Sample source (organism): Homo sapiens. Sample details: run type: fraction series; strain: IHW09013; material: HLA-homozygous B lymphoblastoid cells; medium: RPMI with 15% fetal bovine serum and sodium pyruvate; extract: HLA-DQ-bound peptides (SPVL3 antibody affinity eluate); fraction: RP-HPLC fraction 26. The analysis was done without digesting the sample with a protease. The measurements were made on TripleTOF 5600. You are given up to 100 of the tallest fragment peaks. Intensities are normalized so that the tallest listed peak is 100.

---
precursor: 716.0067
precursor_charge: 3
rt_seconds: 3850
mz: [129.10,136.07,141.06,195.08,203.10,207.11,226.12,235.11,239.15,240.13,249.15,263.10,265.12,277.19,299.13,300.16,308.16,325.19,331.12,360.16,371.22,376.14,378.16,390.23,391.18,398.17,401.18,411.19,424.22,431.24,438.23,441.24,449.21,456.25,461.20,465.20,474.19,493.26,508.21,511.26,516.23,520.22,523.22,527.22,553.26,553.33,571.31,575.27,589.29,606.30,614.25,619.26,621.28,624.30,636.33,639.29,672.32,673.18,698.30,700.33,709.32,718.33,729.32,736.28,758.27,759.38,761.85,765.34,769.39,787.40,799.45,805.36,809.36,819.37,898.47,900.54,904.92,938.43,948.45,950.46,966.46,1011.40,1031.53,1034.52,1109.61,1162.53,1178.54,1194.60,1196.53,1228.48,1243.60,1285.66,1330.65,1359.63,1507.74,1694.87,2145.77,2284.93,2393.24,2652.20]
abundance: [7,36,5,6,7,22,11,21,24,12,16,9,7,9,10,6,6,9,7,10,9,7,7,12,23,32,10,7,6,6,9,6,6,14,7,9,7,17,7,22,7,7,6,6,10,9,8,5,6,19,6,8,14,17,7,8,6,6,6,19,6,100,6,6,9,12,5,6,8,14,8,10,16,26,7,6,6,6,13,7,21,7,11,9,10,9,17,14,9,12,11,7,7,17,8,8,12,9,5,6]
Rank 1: SFYLLYYTEFTPTEKDE - firm
PTMs: none | Chemical formula: C102H140N18O33 | Theoretical neutral mass: 2144.9830 Da | Mass error: +7.1 ppm | Taxon: Homo sapiens | Neutral mass: 2144.998 Da | Residues the ladder does not order: S1-F2, T8-E9, D16-E17
Ion assignments: 136.07 (imm(Y)), 207.11 (a2), 235.11 (b2), 263.10 (y2), 265.12 (int. YT), 300.16 (int. TPT), 390.23 (int. YLL), 391.18 (y3), 398.17 (b3), 401.18 (y7-H2O²⁺), 424.22 (int. FYL), 456.25 (int. PTEK), 493.26 (b4-H2O), 511.26 (b4), 520.22 (y4), 621.28 (y5), 700.33 (y6-H2O), 718.33 (y6), 761.85 (y12²⁺), 769.39 (b6-H2O), 787.40 (b6), 809.36 (y13-H2O²⁺), 819.37 (y7), 948.45 (y8-H2O), 950.46 (b7), 966.46 (y8), 1162.53 (b9-H2O), 1178.54 (y10-H2O), 1196.53 (y10), 1359.63 (y11), 1507.74 (b12-H2O)